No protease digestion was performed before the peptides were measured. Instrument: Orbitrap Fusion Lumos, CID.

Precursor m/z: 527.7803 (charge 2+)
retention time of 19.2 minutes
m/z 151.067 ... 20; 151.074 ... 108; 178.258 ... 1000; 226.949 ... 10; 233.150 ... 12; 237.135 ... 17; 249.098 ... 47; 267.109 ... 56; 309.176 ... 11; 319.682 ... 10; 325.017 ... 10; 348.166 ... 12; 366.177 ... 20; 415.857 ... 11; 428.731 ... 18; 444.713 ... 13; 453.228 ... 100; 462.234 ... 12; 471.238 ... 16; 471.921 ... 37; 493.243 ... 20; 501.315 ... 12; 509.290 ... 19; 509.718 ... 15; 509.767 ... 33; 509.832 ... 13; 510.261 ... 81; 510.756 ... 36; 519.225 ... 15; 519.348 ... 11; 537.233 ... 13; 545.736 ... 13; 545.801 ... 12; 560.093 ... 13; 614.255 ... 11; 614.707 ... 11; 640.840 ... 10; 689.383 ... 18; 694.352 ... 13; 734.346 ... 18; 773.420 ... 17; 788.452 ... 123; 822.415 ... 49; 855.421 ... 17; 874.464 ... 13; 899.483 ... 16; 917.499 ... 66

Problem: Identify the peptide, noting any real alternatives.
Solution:
  HEVKEAQTL (prob. 99%)

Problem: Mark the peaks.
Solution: y2 233.150, b2-H2O 249.098, b2 267.109, b3-H2O 348.166, b3 366.177, b8-H2O++ 453.228, b8++ 462.234, y6 689.383, b6 694.352, y7 788.452, b7 822.415, y8-H2O 899.483, y8 917.499

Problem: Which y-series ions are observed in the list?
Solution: y2, y6, y7 and y8.

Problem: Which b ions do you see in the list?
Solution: b2, b3, b6, b7 and b8.

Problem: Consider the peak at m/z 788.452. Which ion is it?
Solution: The annotation at m/z 788.452 is y7, which stands for the last 7 residues (VKEAQTL), charge 1+.

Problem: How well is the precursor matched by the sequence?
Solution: Theoretical m/z 527.7800; mass error +0.5 ppm.